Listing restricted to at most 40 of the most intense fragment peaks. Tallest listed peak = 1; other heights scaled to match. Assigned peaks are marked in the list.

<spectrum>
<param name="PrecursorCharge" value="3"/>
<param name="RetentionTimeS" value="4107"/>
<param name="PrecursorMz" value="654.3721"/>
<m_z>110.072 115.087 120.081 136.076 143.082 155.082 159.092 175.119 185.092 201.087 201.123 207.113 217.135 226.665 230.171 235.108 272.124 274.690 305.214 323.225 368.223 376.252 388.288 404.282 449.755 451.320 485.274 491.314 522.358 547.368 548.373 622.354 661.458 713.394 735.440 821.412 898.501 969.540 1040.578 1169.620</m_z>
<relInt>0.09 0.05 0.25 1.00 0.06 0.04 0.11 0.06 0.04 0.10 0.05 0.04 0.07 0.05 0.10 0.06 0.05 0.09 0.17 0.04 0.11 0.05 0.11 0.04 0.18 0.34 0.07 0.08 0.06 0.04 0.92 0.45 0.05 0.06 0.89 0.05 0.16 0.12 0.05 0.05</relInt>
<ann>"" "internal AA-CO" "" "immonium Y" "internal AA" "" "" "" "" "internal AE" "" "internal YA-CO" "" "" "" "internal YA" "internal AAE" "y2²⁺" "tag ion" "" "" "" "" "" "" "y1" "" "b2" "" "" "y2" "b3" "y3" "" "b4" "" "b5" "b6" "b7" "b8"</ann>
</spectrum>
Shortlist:
* (+304.21)-SVMLYAAEMIPK(+304.21) (0.99)
PTMs: a TMTpro tag on the N-terminus and a TMTpro tag on K12
Chemical formula: C77[13C]14H151N15[15N]4O23S2
Explained intensity: 74%
Cleavages seen: 10 of 11
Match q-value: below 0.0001
Source protein: Signal recognition particle 19 kDa protein (SRP19, P09132)
Location: 103-114
Observed mass: 1960.094 Da

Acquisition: The sample derives from Homo sapiens. Enzyme used for proteolysis: trypsin. Setup: Orbitrap Exploris 480, HCD.